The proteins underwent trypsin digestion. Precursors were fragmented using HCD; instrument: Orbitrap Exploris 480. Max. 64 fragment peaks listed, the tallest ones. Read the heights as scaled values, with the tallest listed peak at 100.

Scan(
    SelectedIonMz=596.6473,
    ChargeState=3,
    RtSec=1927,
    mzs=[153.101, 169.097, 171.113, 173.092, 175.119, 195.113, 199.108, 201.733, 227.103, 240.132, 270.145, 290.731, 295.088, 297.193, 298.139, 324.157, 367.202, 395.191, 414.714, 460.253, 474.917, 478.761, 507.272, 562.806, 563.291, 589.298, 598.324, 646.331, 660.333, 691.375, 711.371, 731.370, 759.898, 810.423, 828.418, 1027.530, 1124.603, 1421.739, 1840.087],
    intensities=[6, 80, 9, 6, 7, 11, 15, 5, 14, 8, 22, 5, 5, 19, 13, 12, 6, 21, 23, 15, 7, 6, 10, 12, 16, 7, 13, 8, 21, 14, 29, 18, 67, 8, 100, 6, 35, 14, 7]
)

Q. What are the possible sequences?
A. PATPPEAPAKPAAETPSR
Match probability: 99%
Not ruled out: none in contention

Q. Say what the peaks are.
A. 828.42 = y8, 169.10 = b2, 759.90 = y15(2+), 1124.60 = y11, 711.37 = y14(2+), 414.71 = y8(2+), 270.15 = b3, 660.33 = y6, 395.19 = int. PPEA, 297.19 = int. PAK, 731.37 = y7, 199.11 = int. TP, 460.25 = y4, 1421.74 = y14, 227.10 = int. PE, 298.14 = int. PEA, 598.32 = y12(2+), 562.81 = y11(2+), 324.16 = int. PPE, 195.11 = int. PP, 171.11 = int. TP-CO, 240.13 = int. APA, 810.42 = y16(2+), 589.30 = y5, 175.12 = y1, 478.76 = y9(2+), 173.09 = int. AT, 367.20 = b4

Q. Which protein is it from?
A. Ribonuclease E (rne, Q1LKK9), residues 584 to 601.

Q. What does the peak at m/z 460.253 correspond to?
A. m/z: 460.253 | Ion: y4 | Description: the last 4 residues (TPSR), charge 1+